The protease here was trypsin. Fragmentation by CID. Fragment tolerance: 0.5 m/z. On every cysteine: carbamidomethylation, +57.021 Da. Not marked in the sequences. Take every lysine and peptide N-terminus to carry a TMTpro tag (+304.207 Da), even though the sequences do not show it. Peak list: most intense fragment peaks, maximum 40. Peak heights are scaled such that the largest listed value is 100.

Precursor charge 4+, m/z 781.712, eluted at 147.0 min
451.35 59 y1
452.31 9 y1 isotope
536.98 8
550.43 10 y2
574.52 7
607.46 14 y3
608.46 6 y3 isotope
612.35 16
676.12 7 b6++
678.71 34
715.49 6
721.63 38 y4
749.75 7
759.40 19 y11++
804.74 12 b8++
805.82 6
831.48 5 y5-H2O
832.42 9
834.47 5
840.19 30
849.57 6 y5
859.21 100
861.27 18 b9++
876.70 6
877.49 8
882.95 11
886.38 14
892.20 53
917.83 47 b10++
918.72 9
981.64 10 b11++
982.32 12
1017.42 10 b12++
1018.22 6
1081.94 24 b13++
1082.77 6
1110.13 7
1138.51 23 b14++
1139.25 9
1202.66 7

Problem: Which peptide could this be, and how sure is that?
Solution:
1. EIEELKQELIQAEIQNGVK - confident, 99%

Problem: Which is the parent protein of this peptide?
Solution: Aminoacyl tRNA synthase complex-interacting multifunctional protein 1 (AIMP1, Q12904), residues 58 to 76.

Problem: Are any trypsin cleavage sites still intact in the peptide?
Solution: 1 found, after K6.